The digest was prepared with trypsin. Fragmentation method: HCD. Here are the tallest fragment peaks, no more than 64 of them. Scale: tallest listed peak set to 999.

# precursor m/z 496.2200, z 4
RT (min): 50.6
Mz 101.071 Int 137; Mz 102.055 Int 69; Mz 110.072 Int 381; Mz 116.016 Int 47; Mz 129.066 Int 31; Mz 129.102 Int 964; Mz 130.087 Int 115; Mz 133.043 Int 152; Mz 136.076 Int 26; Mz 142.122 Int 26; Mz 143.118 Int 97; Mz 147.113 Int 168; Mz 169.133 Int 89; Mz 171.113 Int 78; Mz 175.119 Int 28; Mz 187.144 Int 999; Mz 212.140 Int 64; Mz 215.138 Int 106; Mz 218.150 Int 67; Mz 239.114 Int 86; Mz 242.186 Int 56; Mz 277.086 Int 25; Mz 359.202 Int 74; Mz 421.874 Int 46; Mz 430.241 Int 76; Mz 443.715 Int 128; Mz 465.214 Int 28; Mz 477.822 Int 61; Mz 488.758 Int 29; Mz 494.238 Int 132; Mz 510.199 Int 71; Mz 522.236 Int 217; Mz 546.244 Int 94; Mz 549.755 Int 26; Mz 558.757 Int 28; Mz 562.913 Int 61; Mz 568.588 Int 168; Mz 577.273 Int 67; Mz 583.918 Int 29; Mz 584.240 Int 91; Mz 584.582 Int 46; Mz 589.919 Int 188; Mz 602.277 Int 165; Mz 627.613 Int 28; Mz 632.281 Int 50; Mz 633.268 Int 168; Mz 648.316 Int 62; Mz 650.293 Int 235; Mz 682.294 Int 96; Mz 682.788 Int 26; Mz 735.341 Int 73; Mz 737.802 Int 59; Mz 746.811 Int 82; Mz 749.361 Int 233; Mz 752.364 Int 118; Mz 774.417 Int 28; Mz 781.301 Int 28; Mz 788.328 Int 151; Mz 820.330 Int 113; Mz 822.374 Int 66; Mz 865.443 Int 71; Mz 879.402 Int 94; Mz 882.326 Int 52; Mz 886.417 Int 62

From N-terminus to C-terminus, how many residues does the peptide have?
Residues: 17.

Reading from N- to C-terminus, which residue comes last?
It is lysine (K).

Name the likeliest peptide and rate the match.
TLKM(+15.99)EC(+57.02)SETHVQGSC(+57.02)AK [strong]

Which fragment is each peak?
| m/z | ion |
|---|---|
| 147.11 | y(1) |
| 218.15 | y(2) |
| 465.21 | y(4) |
| 522.24 | y(5) |
| 650.29 | y(6) |
| 749.36 | y(7) |
| 886.42 | y(8) |
| 443.72 | y(8)^2+ |
| 494.24 | y(9)^2+ |
| 558.76 | y(10)^2+ |
| 602.28 | y(11)^2+ |
| 682.29 | y(12)^2+ |
| 746.81 | y(13)^2+ |
| 820.33 | y(14)^2+ |
| 589.92 | y(15)^3+ |
| 627.61 | y(16)^3+ |
| 215.14 | b(2) |
| 129.10 | y(1)-H2O |
| 130.09 | y(1)-NH3 |
| 632.28 | y(6)-H2O |
| 633.27 | y(6)-NH3 |
| 549.76 | y(10)-H2O^2+ |
| 737.80 | y(13)-H2O^2+ |
| 788.33 | y(14)-CH4SO^2+ |
| 187.14 | a(2) |
| 239.11 | internal TH |
| 242.19 | internal LK |
| 277.09 | internal M(+15.99)E |
| 101.07 | Q immonium |
| 102.06 | E immonium |
| 110.07 | H immonium |
| 133.04 | C(cam) immonium |